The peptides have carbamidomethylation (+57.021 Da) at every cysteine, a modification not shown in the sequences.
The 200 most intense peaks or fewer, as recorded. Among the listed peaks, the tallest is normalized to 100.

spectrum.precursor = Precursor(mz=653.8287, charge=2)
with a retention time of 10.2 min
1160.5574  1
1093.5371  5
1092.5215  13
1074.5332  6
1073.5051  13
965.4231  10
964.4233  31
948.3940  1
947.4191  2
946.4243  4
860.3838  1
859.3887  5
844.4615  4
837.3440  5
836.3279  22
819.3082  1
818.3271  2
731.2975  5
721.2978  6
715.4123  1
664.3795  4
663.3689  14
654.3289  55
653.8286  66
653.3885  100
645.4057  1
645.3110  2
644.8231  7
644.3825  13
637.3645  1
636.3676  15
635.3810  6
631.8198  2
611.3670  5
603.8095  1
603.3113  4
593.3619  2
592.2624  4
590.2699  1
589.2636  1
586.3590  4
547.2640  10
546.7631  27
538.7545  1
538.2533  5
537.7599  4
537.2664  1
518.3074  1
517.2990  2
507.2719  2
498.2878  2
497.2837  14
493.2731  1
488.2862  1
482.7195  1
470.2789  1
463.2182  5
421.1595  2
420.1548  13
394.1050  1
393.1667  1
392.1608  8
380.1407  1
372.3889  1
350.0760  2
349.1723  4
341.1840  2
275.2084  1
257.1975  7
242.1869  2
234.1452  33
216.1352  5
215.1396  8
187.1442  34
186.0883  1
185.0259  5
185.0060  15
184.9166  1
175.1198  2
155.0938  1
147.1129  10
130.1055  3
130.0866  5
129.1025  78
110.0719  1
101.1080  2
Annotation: 147.1129 y1 | 234.1452 y2 | 349.1723 y3 | 463.2182 y4 | 592.2624 y5 | 721.2978 y6 | 836.3279 y7 | 964.4233 y8 | 482.7195 y8²⁺ | 1092.5215 y9 | 546.7631 y9²⁺ | 603.3113 y10²⁺ | 215.1396 b2 | 586.3590 b5 | 715.4123 b6 | 1073.5051 b9 | 537.2664 b9²⁺ | 1160.5574 b10 | 129.1025 y1-H2O | 130.0866 y1-NH3 | 216.1352 y2-H2O | 818.3271 y7-H2O | 819.3082 y7-NH3 | 946.4243 y8-H2O | 537.7599 y9-H2O²⁺ | 538.2533 y9-NH3²⁺ | 187.1442 a2 | 644.8231 prec-H2O²⁺ | 645.3110 prec-NH3²⁺ | 653.8286 prec²⁺ | 242.1869 int LK | 257.1975 int KK | 101.1080 immonium K | 130.1055 y1-H2O iso1 | 538.7545 y9-NH3²⁺ iso1 | 547.2640 y9²⁺ iso1 | 603.8095 y10²⁺ iso1 | 654.3289 prec²⁺ iso1 | 947.4191 y8-H2O iso1 | 965.4231 y8 iso1
Candidates:
1. TLKKDEENDSK (high)
Modified residues: none
Chemical formula: C53H91N15O23
Mass error: +1.2 ppm
Bond coverage: 10 of 10
Protein's organism: Homo sapiens
Measured neutral mass: 1305.643 Da
Order not fixed by the main ion series: none

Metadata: The sample derives from Homo sapiens. The sample: material: high-grade serous ovarian tumour tissue; clinical group: high-grade serous ovarian cancer. Digestion of the proteins employed trypsin. Fragmentation by HCD.